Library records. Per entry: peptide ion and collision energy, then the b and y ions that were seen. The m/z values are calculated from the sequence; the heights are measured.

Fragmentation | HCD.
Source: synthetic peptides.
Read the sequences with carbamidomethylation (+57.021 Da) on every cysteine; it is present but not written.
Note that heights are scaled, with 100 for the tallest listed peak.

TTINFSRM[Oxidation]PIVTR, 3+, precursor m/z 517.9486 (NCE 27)
(203.103 26) b2,
(293.190 2) y5²⁺,
(316.187 1) b3,
(375.235 6) y3,
(410.719 1) b7²⁺,
(430.230 2) b4,
(444.758 3) y7²⁺,
(484.237 2) b8²⁺,
(488.274 13) y8²⁺,
(561.808 25) y9²⁺,
(585.372 8) y5,
(618.830 84) y10²⁺,
(675.372 100) y11²⁺,
(725.895 15) y12²⁺,
(732.407 2) y6

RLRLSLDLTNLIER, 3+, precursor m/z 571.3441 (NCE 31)
(175.119 37) y1,
(304.162 50) y2,
(373.214 8) y6²⁺,
(417.246 9) y3,
(427.764 100) b7²⁺,
(484.306 7) b8²⁺,
(530.330 8) y4,
(534.830 7) b9²⁺,
(591.851 12) b10²⁺,
(644.373 13) y5,
(648.393 20) b11²⁺,
(704.935 19) b12²⁺,
(745.420 17) y6,
(769.457 36) b13²⁺,
(778.462 9) y13²⁺,
(858.504 43) y7

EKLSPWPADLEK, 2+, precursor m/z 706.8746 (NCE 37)
(147.113 9) y1,
(258.145 22) b2,
(276.155 7) y2,
(371.229 25) b3,
(389.239 11) y3,
(458.261 7) b4,
(478.248 1) y8²⁺,
(504.266 11) y4,
(575.304 5) y5,
(642.353 1) y11²⁺,
(672.356 100) y6,
(741.393 1) b6,
(858.436 12) y7,
(955.488 26) y8,
(1024.510 3) b9,
(1042.520 14) y9,
(1137.594 1) b10,
(1155.604 5) y10,
(1266.636 1) b11

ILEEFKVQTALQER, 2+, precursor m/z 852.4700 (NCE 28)
(175.119 14) y1,
(227.175 28) b2,
(304.162 8) y2,
(356.218 16) b3,
(432.220 13) y3,
(485.261 25) b4,
(536.809 12) y9²⁺,
(545.304 16) y4,
(610.343 28) y10²⁺,
(616.341 19) y5,
(632.329 18) b5,
(674.865 22) y11²⁺,
(717.389 37) y6,
(739.386 64) y12²⁺,
(760.424 11) b6,
(795.928 37) y13²⁺,
(845.448 88) y7,
(859.492 38) b7,
(944.516 100) y8,
(987.551 12) b8,
(1072.611 51) y9,
(1088.599 5) b9,
(1159.636 5) b10,
(1219.679 35) y10,
(1272.720 3) b11,
(1348.722 12) y11,
(1400.778 2) b12,
(1477.765 17) y12,
(1529.821 5) b13,
(1590.849 1) y13

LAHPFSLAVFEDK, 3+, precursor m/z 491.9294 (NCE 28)
(147.113 5) y1,
(185.128 2) b2,
(262.140 26) y2,
(269.629 8) y4²⁺,
(283.658 1) b5²⁺,
(319.163 12) y5²⁺,
(322.187 19) b3,
(327.174 5) b6²⁺,
(354.682 2) y6²⁺,
(383.716 4) b7²⁺,
(391.182 16) y3,
(411.224 1) y7²⁺,
(419.235 8) b8²⁺,
(419.240 8) b4,
(468.769 1) b9²⁺,
(538.251 100) y4,
(566.309 5) b5,
(576.800 1) y10²⁺,
(637.319 65) y5,
(645.330 1) y11²⁺,
(653.341 38) b6,
(680.848 1) y12²⁺,
(708.356 50) y6,
(766.425 31) b7,
(821.440 4) y7,
(837.462 41) b8,
(908.472 2) y8,
(936.530 4) b9,
(1055.541 1) y9,
(1152.594 1) y10

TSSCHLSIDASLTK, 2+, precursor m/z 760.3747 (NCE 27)
(147.113 25) y1,
(189.087 8) b2,
(248.160 58) y2,
(276.119 2) b3,
(361.245 12) y3,
(436.150 5) b4,
(448.277 14) y4,
(501.221 4) b9²⁺,
(519.314 52) y5,
(536.740 3) b10²⁺,
(542.803 36) y10²⁺,
(573.209 38) b5,
(580.256 9) b11²⁺,
(622.819 40) y11²⁺,
(634.341 26) y6,
(636.798 2) b12²⁺,
(666.335 75) y12²⁺,
(686.293 56) b6,
(687.322 14) b13²⁺,
(709.851 32) y13²⁺,
(747.425 18) y7,
(773.325 16) b7,
(834.457 100) y8,
(886.409 13) b8,
(947.541 60) y9,
(1001.436 33) b9,
(1072.473 16) b10,
(1084.600 38) y10,
(1159.505 18) b11,
(1244.630 7) y11,
(1272.589 12) b12,
(1331.662 6) y12,
(1373.637 9) b13

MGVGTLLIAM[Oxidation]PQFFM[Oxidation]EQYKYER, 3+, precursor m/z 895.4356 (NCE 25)
(175.119 11) y1,
(189.069 26) b2,
(288.138 21) b3,
(559.291 8) b6,
(672.375 19) b7,
(728.832 9) y10²⁺,
(841.388 100) y12²⁺,
(886.442 48) y6,
(914.905 22) y13²⁺,
(950.424 89) y14²⁺,
(1006.966 63) y15²⁺,
(1015.484 8) y7,
(1063.508 65) y16²⁺,
(1120.050 25) y17²⁺,
(1170.574 11) y18²⁺,
(1199.084 32) y19²⁺,
(1681.768 22) y12

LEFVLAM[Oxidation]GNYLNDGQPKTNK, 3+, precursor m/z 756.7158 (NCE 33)
(147.113 9) y1,
(243.134 100) b2,
(261.156 13) y2,
(294.179 2) y5²⁺,
(362.203 22) y3,
(390.202 45) b3,
(489.271 12) b4,
(490.298 4) y4,
(587.351 70) y5,
(639.328 3) y11²⁺,
(673.392 3) b6,
(696.349 2) y12²⁺,
(724.860 11) y13²⁺,
(772.431 24) y7,
(798.378 13) y14²⁺,
(833.896 20) y15²⁺,
(887.458 12) y8,
(890.438 18) y16²⁺,
(939.973 5) y17²⁺,
(1001.501 26) y9,
(1013.507 5) y18²⁺,
(1114.585 17) y10,
(1277.648 7) y11,
(1391.691 3) y12,
(1448.713 11) y13

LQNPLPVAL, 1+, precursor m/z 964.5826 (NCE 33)
(132.102 1) y1,
(203.139 6) y2,
(242.150 53) b2,
(302.207 4) y3,
(356.193 61) b3,
(399.260 100) y4,
(453.246 37) b4,
(512.344 5) y5,
(566.330 11) b5,
(609.397 16) y6,
(663.382 2) b6,
(723.440 2) y7,
(762.451 2) b7,
(833.488 2) b8